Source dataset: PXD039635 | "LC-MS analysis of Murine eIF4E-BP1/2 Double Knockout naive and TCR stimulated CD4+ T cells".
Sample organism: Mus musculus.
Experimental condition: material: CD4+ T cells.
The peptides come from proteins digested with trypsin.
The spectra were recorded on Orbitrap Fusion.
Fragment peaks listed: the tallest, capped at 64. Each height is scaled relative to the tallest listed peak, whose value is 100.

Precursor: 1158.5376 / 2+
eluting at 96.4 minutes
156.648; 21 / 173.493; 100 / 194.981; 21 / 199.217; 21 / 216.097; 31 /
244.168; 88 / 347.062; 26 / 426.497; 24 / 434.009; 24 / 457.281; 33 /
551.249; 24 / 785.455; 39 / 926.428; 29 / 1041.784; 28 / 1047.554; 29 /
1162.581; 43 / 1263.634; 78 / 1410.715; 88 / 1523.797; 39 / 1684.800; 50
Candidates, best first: {"SQDSTLC(+58.01)LFTDFDSQINVPK": "99%"}
Modifications: carboxymethylation on C7
Precursor mass error: -0.9 ppm
Explained intensity: 62%
Bond coverage: 10 of 19
Precursor neutral mass: 2315.061 Da
Stretches of unproven order: S1-Q2, D3-L6, F12-D13, S14-I16, N17-V18, P19-K20
Assignments:
156.648; 21 ? / 173.493; 100 ? / 194.981; 21 ? / 199.217; 21 ? / 216.097; 31 b2 /
244.168; 88 y2 / 347.062; 26 ? / 426.497; 24 ? / 434.009; 24 ? / 457.281; 33 y4 /
551.249; 24 ? / 785.455; 39 y7 / 926.428; 29 ? / 1041.784; 28 ? / 1047.554; 29 y9 /
1162.581; 43 y10 / 1263.634; 78 y11 / 1410.715; 88 y12 / 1523.797; 39 y13 / 1684.800; 50 y14